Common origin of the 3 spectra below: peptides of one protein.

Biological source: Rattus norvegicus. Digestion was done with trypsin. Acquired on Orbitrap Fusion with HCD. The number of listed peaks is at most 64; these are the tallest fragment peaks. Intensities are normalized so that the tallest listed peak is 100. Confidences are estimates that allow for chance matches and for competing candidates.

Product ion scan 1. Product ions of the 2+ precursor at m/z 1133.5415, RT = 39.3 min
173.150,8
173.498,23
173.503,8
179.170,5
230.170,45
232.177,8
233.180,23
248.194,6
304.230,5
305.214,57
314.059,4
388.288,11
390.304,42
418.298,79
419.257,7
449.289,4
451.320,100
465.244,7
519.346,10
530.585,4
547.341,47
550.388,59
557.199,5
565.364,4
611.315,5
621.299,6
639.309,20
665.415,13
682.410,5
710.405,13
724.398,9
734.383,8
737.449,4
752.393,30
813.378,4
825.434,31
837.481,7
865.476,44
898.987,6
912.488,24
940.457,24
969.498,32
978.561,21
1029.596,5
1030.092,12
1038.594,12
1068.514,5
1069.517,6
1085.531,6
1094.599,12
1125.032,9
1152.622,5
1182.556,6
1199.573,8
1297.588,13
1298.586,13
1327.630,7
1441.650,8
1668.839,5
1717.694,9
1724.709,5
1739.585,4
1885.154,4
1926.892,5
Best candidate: [TMTpro]-IEYDDQNDGSC[Carbamidomethyl]DVK[TMTpro] (high)
Ion assignments:
173.150,8 "none"
173.498,23 "none"
173.503,8 "none"
179.170,5 "none"
230.170,45 "none"
232.177,8 "none"
233.180,23 "none"
248.194,6 "none"
304.230,5 "none"
305.214,57 "tag ion"
314.059,4 "none"
388.288,11 "none"
390.304,42 "a1"
418.298,79 "b1"
419.257,7 "none"
449.289,4 "none"
451.320,100 "y1"
465.244,7 "none"
519.346,10 "a2"
530.585,4 "none"
547.341,47 "b2"
550.388,59 "y2"
557.199,5 "none"
565.364,4 "none"
611.315,5 "none"
621.299,6 "none"
639.309,20 "none"
665.415,13 "y3"
682.410,5 "a3"
710.405,13 "b3"
724.398,9 "none"
734.383,8 "none"
737.449,4 "none"
752.393,30 "none"
813.378,4 "none"
825.434,31 "b4"
837.481,7 "none"
865.476,44 "none"
898.987,6 "none"
912.488,24 "none"
940.457,24 "b5"
969.498,32 "y6"
978.561,21 "none"
1029.596,5 "none"
1030.092,12 "none"
1038.594,12 "none"
1068.514,5 "b6"
1069.517,6 "b6 M+1"
1085.531,6 "none"
1094.599,12 "none"
1125.032,9 "parent-NH3^2+"
1152.622,5 "none"
1182.556,6 "b7"
1199.573,8 "none"
1297.588,13 "b8"
1298.586,13 "b8 M+1"
1327.630,7 "none"
1441.650,8 "b10"
1668.839,5 "none"
1717.694,9 "none"
1724.709,5 "none"
1739.585,4 "none"
1885.154,4 "none"
1926.892,5 "none"

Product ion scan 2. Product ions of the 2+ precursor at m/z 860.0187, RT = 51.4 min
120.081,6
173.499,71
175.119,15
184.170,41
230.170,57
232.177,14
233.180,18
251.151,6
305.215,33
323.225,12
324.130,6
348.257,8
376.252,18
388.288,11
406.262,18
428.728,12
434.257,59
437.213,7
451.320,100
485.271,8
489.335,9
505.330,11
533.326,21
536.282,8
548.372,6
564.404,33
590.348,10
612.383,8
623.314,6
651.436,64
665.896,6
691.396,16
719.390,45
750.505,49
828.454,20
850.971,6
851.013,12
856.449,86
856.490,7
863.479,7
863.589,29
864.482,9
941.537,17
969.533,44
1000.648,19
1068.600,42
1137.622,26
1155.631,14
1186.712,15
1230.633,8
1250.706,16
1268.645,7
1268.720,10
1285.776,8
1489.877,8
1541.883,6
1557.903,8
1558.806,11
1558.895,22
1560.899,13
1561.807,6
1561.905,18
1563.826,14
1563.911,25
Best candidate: [TMTpro]-EVGEHLVSIK[TMTpro] (high)
Ion assignments:
120.081,6 "none"
173.499,71 "none"
175.119,15 "none"
184.170,41 "none"
230.170,57 "none"
232.177,14 "none"
233.180,18 "none"
251.151,6 "int. HL"
305.215,33 "tag ion"
323.225,12 "none"
324.130,6 "int. GEH"
348.257,8 "none"
376.252,18 "none"
388.288,11 "none"
406.262,18 "a1"
428.728,12 "b5^2+"
434.257,59 "b1"
437.213,7 "int. GEHL"
451.320,100 "y1"
485.271,8 "b6^2+"
489.335,9 "none"
505.330,11 "a2"
533.326,21 "b2"
536.282,8 "none"
548.372,6 "none"
564.404,33 "y2"
590.348,10 "b3"
612.383,8 "none"
623.314,6 "none"
651.436,64 "y3"
665.896,6 "none"
691.396,16 "a4"
719.390,45 "b4"
750.505,49 "y4"
828.454,20 "a5"
850.971,6 "none"
851.013,12 "parent-H2O^2+"
856.449,86 "b5"
856.490,7 "none"
863.479,7 "none"
863.589,29 "y5"
864.482,9 "none"
941.537,17 "a6"
969.533,44 "b6"
1000.648,19 "y6"
1068.600,42 "b7"
1137.622,26 "b8-H2O"
1155.631,14 "b8"
1186.712,15 "y8"
1230.633,8 "none"
1250.706,16 "b9-H2O"
1268.645,7 "none"
1268.720,10 "b9"
1285.776,8 "y9"
1489.877,8 "none"
1541.883,6 "none"
1557.903,8 "none"
1558.806,11 "none"
1558.895,22 "none"
1560.899,13 "none"
1561.807,6 "none"
1561.905,18 "none"
1563.826,14 "none"
1563.911,25 "none"

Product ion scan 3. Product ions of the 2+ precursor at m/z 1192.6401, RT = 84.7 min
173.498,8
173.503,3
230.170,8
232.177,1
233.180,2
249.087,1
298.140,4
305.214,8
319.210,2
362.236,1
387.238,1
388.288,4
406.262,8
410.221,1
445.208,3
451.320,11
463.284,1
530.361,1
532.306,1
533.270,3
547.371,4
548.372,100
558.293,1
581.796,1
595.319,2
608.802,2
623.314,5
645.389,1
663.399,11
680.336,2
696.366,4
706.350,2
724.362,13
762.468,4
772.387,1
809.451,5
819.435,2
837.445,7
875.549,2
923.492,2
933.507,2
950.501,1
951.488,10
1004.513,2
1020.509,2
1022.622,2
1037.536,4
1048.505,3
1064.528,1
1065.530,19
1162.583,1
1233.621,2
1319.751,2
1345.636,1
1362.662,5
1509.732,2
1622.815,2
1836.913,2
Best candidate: [TMTpro]-TGC[Carbamidomethyl]TINNPAEFIVDPK[TMTpro] (high)
Ion assignments:
173.498,8 "none"
173.503,3 "none"
230.170,8 "none"
232.177,1 "none"
233.180,2 "none"
249.087,1 "none"
298.140,4 "int. PAE"
305.214,8 "tag ion"
319.210,2 "none"
362.236,1 "none"
387.238,1 "none"
388.288,4 "none"
406.262,8 "b1"
410.221,1 "none"
445.208,3 "int. PAEF"
451.320,11 "y1"
463.284,1 "b2"
530.361,1 "y2-H2O"
532.306,1 "none"
533.270,3 "none"
547.371,4 "none"
548.372,100 "y2"
558.293,1 "int. PAEFI"
581.796,1 "none"
595.319,2 "a3"
608.802,2 "none"
623.314,5 "b3"
645.389,1 "y3-H2O"
663.399,11 "y3"
680.336,2 "none"
696.366,4 "a4"
706.350,2 "b4-H2O"
724.362,13 "b4"
762.468,4 "y4"
772.387,1 "none"
809.451,5 "a5"
819.435,2 "b5-H2O"
837.445,7 "b5"
875.549,2 "y5"
923.492,2 "a6"
933.507,2 "none"
950.501,1 "none"
951.488,10 "b6"
1004.513,2 "none"
1020.509,2 "none"
1022.622,2 "y6"
1037.536,4 "a7"
1048.505,3 "b7-NH3"
1064.528,1 "none"
1065.530,19 "b7"
1162.583,1 "b8"
1233.621,2 "b9"
1319.751,2 "y9"
1345.636,1 "b10-NH3"
1362.662,5 "b10"
1509.732,2 "b11"
1622.815,2 "b12"
1836.913,2 "b14"

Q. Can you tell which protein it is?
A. Filamin B (Flnb, A0A0G2JXT8).